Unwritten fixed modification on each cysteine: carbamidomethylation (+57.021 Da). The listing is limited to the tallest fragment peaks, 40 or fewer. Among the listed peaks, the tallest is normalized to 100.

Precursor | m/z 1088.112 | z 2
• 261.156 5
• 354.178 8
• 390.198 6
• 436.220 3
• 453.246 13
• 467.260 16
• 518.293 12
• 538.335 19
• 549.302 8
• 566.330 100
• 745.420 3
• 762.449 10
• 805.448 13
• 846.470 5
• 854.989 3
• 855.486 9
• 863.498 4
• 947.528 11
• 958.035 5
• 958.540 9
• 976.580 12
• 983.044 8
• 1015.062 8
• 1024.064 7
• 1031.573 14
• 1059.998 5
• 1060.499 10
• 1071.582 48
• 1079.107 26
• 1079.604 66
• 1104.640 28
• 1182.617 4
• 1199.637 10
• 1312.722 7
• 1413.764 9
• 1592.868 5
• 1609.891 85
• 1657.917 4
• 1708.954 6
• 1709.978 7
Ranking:
  LPAGQVPVTLQPQTQVKENK [very strong]
Modified residues: none | Molecular formula: C96H163N27O30 | Order not fixed by the main ion series: G4-Q5, P7-V8, P12-Q13, Q15-V16
Assignments:
* 261.156 = y2
* 354.178 = QPQ internal
* 390.198 = y3
* 453.246 = PAGQV internal
* 467.260 = b5
* 518.293 = y4
* 538.335 = a6
* 549.302 = b6-NH3
* 566.330 = b6
* 745.420 = y6
* 762.449 = b8
* 805.448 = y14^2+
* 846.470 = y7
* 854.989 = y15^2+
* 863.498 = b9
* 947.528 = y17^2+
* 958.035 = b18^2+
* 958.540 = b18^2+ isotope
* 976.580 = b10
* 983.044 = y18^2+
* 1015.062 = b19^2+
* 1031.573 = y19^2+
* 1071.582 = y9
* 1079.107 = p-H2O^2+
* 1079.604 = p-NH3^2+
* 1104.640 = b11
* 1182.617 = y10-NH3
* 1199.637 = y10
* 1312.722 = y11
* 1413.764 = y12
* 1592.868 = y14-NH3
* 1609.891 = y14
* 1657.917 = b16
* 1708.954 = y15

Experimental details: Recorded for this sample: run type: standard. Tandem mass spectra were obtained by HCD. These are synthetic peptides, not a digest.